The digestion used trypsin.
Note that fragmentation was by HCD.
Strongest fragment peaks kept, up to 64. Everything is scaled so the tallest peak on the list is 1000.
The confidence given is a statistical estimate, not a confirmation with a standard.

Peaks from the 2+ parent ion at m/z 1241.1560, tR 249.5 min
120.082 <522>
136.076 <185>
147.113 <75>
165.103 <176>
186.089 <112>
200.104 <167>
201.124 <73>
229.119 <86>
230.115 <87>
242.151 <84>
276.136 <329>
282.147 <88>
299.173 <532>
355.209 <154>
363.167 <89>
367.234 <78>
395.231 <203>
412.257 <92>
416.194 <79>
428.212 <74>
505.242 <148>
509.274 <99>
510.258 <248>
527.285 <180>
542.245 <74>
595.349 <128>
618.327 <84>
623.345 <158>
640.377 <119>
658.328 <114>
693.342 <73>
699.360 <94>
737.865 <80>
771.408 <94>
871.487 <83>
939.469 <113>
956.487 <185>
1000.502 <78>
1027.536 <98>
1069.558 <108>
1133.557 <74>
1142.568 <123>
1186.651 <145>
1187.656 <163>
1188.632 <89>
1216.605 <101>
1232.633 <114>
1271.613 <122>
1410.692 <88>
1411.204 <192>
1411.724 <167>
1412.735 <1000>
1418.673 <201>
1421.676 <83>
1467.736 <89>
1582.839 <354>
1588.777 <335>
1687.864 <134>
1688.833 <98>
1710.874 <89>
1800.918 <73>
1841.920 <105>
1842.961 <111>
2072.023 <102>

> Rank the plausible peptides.
QAVIDLMQGIPVTEDLYSIFTK
Certainty: 0.99

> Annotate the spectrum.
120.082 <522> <imm. F>
136.076 <185> <imm. Y>
147.113 <75> <y1>
165.103 <176> <none>
186.089 <112> <internal QG>
200.104 <167> <b2>
201.124 <73> <internal VT>
229.119 <86> <internal ID>
230.115 <87> <none>
242.151 <84> <none>
276.136 <329> <none>
282.147 <88> <b3-NH3>
299.173 <532> <b3>
355.209 <154> <none>
363.167 <89> <none>
367.234 <78> <internal GIPV>
395.231 <203> <y3>
412.257 <92> <b4>
416.194 <79> <none>
428.212 <74> <none>
505.242 <148> <none>
509.274 <99> <b5-H2O>
510.258 <248> <b5-NH3>
527.285 <180> <b5>
542.245 <74> <internal PVTED>
595.349 <128> <y5>
618.327 <84> <none>
623.345 <158> <b6-NH3>
640.377 <119> <b6>
658.328 <114> <none>
693.342 <73> <none>
699.360 <94> <none>
737.865 <80> <none>
771.408 <94> <b7>
871.487 <83> <y7>
939.469 <113> <b9-NH3>
956.487 <185> <b9>
1000.502 <78> <none>
1027.536 <98> <none>
1069.558 <108> <b10>
1133.557 <74> <none>
1142.568 <123> <none>
1186.651 <145> <none>
1187.656 <163> <none>
1188.632 <89> <none>
1216.605 <101> <y10>
1232.633 <114> <parent-NH3^2>
1271.613 <122> <none>
1410.692 <88> <none>
1411.204 <192> <none>
1411.724 <167> <none>
1412.735 <1000> <y12>
1418.673 <201> <none>
1421.676 <83> <none>
1467.736 <89> <none>
1582.839 <354> <y14>
1588.777 <335> <none>
1687.864 <134> <none>
1688.833 <98> <none>
1710.874 <89> <y15>
1800.918 <73> <none>
1841.920 <105> <y16>
1842.961 <111> <none>
2072.023 <102> <none>

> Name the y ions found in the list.
y1, y3, y5, y7, y10, y12, y14, y15 and y16.